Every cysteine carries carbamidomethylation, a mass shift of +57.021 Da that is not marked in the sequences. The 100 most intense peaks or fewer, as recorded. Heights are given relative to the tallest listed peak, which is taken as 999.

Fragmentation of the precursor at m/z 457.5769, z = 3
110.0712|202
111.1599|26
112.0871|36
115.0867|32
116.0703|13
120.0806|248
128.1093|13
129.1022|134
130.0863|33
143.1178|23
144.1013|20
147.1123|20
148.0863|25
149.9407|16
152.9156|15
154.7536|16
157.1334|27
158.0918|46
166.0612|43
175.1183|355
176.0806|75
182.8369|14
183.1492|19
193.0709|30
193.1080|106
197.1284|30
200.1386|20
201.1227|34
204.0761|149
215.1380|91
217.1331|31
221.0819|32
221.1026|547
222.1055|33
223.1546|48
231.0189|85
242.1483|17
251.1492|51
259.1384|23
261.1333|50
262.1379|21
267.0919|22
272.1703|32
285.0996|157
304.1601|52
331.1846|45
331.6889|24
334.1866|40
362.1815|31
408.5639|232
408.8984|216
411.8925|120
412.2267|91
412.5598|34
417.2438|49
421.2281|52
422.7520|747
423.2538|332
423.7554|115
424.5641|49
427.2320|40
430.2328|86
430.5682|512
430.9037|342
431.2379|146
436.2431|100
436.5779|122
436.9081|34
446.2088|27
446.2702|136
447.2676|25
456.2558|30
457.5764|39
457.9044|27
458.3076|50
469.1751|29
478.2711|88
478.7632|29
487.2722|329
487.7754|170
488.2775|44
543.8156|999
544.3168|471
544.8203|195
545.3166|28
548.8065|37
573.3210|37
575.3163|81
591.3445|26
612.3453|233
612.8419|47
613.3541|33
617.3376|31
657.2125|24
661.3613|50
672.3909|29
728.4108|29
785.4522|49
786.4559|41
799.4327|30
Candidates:
  M(+15.99)HLELREGLTR	99%
Elemental formula: C57H99N19O18S; Share of listed intensity explained: 64%; Protein match: Triacylglycerol hydrolase DDHD2 (DDHD2, O94830); Protein's organism: Homo sapiens; Order not fixed by the main ion series: L5-R6, G8-T10
Fragment assignments:
* 175.1183 = y1
* 446.2702 = y4
* 575.3163 = y5
* 422.7520 = y7++
* 487.2722 = y8++
* 543.8156 = y9++
* 612.3453 = y10++
* 408.5639 = y10+++
* 285.0996 = b2
* 158.0918 = y1-NH3
* 259.1384 = y2-NH3
* 478.2711 = y8-H2O++
* 478.7632 = y8-NH3++
* 221.1026 = b2-CH4SO
* 267.0919 = b2-H2O
* 334.1866 = b3-CH4SO
* 436.2431 = precursor-CH4SO+++
* 457.5764 = precursor+++
* 197.1284 = int(LT-H2O)
* 215.1380 = int(LT)
* 223.1546 = int(HL-CO)
* 251.1492 = int(HL)
* 456.2558 = int(LREG)
* 110.0712 = H immonium
* 112.0871 = R-NH3 immonium
* 222.1055 = b2-CH4SO isotope
* 408.8984 = y10+++ isotope
* 423.2538 = y7++ isotope
* 423.7554 = y7++ 2nd isotope
* 436.5779 = precursor-CH4SO+++ isotope
* 436.9081 = precursor-CH4SO+++ 2nd isotope
* 487.7754 = y8++ isotope
* 488.2775 = y8++ 2nd isotope
* 544.3168 = y9++ isotope
* 544.8203 = y9++ 2nd isotope
* 545.3166 = y9++ 3rd isotope
* 612.8419 = y10++ isotope

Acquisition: Sample organism: Homo sapiens. The protein sample was treated with trypsin for digestion. Fragment ions were generated by HCD.